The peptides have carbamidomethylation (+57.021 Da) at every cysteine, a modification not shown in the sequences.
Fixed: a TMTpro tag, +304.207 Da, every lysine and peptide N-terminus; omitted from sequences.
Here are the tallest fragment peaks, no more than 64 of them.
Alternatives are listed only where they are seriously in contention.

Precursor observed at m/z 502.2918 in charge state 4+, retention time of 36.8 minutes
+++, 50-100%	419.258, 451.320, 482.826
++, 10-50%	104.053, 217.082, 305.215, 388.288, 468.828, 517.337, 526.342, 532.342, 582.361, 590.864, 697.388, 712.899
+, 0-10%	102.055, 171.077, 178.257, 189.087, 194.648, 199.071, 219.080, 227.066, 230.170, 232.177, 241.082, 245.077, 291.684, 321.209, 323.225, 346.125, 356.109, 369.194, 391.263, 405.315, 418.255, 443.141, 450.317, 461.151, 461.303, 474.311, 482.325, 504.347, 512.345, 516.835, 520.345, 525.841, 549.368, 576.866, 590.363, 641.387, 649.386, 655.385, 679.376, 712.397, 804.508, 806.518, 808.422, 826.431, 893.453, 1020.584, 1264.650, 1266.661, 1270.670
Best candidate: NLKSEEDMK
Certainty: 0.99
PTMs: only the fixed ones; Monoisotopic mass: 2005.1336 Da; Precursor error: +2.3 ppm; Matched intensity: 75%; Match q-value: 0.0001; Protein match: Myoglobin (Mb, P04247); Species: Mus musculus; Stretches of unproven order: none
Fragment annotation: y1 (451.320), y2 (582.361), y2(2+) (291.684), y3 (697.388), y4 (826.431), b1 (419.258), b2 (532.342), b3(2+) (482.826), b4(2+) (526.342), b5(2+) (590.864), b6(2+) (655.385), b7(2+) (712.899), y3-H2O (679.376), y4-H2O (808.422), b3-NH3(2+) (474.311), b4-H2O(2+) (517.337), a1 (391.263), a2 (504.347), SE-CO internal (189.087), SE-H2O internal (199.071), SE internal (217.082), ED-H2O internal (227.066), ED internal (245.077), SEE internal (346.125), SEED internal (461.151), KS internal (520.345), KSE internal (649.386), immonium E (102.055), immonium M (104.053), whole tag (305.215)

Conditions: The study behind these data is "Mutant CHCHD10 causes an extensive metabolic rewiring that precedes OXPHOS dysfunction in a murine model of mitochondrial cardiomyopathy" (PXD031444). The biological source of the sample is Mus musculus. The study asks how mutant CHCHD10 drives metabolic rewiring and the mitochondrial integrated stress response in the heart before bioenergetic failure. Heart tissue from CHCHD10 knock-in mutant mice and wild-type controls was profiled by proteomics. Sample details: material: heart. The peptides result from digestion with trypsin. Instrument used: Orbitrap Fusion Lumos. Fragmentation used: HCD.